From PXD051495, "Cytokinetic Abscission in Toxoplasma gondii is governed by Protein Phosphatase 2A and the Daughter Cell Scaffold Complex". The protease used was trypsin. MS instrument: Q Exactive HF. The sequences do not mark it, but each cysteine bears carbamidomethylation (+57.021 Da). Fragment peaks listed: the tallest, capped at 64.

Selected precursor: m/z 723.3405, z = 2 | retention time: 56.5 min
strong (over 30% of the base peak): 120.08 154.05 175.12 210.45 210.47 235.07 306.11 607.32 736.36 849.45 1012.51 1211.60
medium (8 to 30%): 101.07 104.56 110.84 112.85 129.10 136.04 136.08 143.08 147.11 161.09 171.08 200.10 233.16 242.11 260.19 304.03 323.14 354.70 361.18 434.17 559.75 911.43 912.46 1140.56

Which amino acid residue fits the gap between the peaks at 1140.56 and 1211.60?
The two peaks differ by 71.04; this matches alanine (A), residue mass 71.04.

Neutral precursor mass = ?
The calculation (m/z − 1.00728) × 2 returns 1444.666 Da.

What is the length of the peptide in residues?
12 amino acid residues.

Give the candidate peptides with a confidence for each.
SM(+15.99)AQYIEFVADR (0.99)

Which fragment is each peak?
{"175.12": "y1", "361.18": "y3", "607.32": "y5", "736.36": "y6", "849.45": "y7", "1012.51": "y8", "1140.56": "y9", "1211.60": "y10", "235.07": "b2", "306.11": "b3", "434.17": "b4", "171.08": "b2-CH4SO", "200.10": "internal AQ", "101.07": "imm. Q", "120.08": "imm. F", "136.08": "imm. Y"}

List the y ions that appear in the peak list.
y1, y3, y5, y6, y7, y8, y9 and y10.